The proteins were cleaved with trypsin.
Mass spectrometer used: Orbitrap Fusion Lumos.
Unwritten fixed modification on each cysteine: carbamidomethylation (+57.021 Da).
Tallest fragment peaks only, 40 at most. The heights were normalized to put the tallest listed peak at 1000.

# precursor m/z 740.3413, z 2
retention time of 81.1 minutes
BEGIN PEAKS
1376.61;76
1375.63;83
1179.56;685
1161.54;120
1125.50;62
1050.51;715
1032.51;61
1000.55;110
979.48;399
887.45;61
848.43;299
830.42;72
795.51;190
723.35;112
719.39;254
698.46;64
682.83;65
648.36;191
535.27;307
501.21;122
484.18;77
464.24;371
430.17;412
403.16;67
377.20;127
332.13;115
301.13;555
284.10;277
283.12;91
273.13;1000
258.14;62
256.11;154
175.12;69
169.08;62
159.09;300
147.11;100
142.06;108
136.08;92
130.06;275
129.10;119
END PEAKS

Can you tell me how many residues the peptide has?
Number of residues: 13.

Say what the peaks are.
273.13 -> a2, 1050.51 -> y10, 1179.56 -> y11, 301.13 -> b2, 430.17 -> b3, 979.48 -> y9, 464.24 -> y4, 535.27 -> y5, 159.09 -> imm. W, 848.43 -> y8, 284.10 -> b2-NH3, 719.39 -> y7, 648.36 -> y6, 377.20 -> y3, 501.21 -> b4, 1161.54 -> y11-H2O, 129.10 -> y1-H2O, 332.13 -> internal EAM, 147.11 -> y1, 283.12 -> b2-H2O, 484.18 -> b4-NH3, 830.42 -> y8-H2O, 403.16 -> internal AMEA, 258.14 -> y2-H2O, 1032.51 -> y10-H2O

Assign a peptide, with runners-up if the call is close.
NWEAMEALASTEK
Assignment confidence: firm, 99%

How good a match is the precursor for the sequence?
Compared with the calculated m/z (740.3428), the error amounts to -2.1 ppm.

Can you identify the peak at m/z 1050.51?
Identity of m/z 1050.51: y10 - the last 10 residues (AMEALASTEK), charge 1+.

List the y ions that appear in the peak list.
y1, y3, y4, y5, y6, y7, y8, y9, y10 and y11.